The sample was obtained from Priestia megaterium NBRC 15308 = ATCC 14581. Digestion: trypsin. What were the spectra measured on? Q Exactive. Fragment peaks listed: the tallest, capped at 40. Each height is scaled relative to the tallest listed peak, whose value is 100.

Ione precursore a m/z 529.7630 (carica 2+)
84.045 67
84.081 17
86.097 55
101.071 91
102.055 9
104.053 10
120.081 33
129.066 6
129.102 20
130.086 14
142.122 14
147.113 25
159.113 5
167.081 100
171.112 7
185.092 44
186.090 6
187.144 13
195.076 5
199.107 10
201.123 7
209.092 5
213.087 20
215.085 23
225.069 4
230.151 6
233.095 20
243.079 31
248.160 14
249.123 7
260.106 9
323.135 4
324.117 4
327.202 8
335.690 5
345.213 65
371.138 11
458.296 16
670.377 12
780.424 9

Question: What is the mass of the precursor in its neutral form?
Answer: Taking the proton mass 1.00728 off the m/z and then multiplying by 2 gives 1057.511 Da.

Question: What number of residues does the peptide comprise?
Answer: Number of residues: 9.

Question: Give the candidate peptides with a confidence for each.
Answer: EMQPDIPTK
Confidence: almost certain
Runners-up: nothing close

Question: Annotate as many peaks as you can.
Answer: 147.113 -> y1, 248.160 -> y2, 345.213 -> y3, 458.296 -> y4, 670.377 -> y6, 335.690 -> y6++, 129.102 -> y1-H2O, 130.086 -> y1-NH3, 230.151 -> y2-H2O, 327.202 -> y3-H2O, 780.424 -> y7-H2O, 243.079 -> b2-H2O, 371.138 -> b3-H2O, 102.055 -> a1, 233.095 -> a2, 84.045 -> imm. E-H2O, 84.081 -> imm. K-NH3, 86.097 -> imm. L/I, 101.071 -> imm. Q, 104.053 -> imm. M

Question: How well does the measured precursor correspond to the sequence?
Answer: Expected m/z 529.7630; deviation 0.0 ppm.

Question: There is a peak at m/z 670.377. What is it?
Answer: The signal at m/z 670.377 corresponds to y6, namely the last 6 residues (PDIPTK), charge 1+.

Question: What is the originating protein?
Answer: Lipoyl synthase (lipA, A0A0B6AIQ5), residues 195 to 203.

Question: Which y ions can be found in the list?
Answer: y1, y2, y3, y4 and y6.